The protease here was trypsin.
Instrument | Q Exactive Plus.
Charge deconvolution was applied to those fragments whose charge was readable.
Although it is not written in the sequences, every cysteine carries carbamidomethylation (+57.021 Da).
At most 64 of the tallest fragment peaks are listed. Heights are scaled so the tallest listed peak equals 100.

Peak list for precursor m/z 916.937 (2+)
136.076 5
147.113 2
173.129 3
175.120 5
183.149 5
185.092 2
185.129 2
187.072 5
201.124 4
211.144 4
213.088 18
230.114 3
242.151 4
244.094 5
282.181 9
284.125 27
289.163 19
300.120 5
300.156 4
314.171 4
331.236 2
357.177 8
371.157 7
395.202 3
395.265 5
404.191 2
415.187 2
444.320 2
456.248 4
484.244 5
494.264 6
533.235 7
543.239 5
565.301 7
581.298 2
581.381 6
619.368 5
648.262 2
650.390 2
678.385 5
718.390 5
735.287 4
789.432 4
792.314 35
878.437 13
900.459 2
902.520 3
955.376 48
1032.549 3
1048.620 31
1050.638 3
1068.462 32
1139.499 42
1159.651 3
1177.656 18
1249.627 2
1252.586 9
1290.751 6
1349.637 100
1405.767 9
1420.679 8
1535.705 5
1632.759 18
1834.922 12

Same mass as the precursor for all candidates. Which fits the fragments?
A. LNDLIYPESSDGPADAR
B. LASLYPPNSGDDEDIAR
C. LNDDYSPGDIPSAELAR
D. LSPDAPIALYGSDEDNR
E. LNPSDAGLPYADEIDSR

D, namely LSPDAPIALYGSDEDNR.

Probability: 99%
Interpreted peaks: 175.12 [y1] | 289.16 [y2] | 404.19 [y3] | 533.24 [y4] | 648.26 [y5] | 735.29 [y6] | 792.31 [y7] | 955.38 [y8] | 1068.46 [y9] | 1139.50 [y10] | 1252.59 [y11] | 1349.64 [y12] | 1420.68 [y13] | 1535.71 [y14] | 1632.76 [y15] | 201.12 [b2] | 484.24 [b5] | 581.30 [b6] | 173.13 [a2] | 456.25 [a5] | 183.15 [int PI-CO] | 185.09 [int SP] | 185.13 [int IA] | 187.07 [int DA] | 211.14 [int PI] | 213.09 [int PD] | 282.18 [int API] | 284.13 [int PDA] | 300.12 [int SPD] | 371.16 [int SPDA] | 395.27 [int PIAL] | 494.26 [int PDAPI] | 565.30 [int PDAPIA] | 136.08 [imm Y]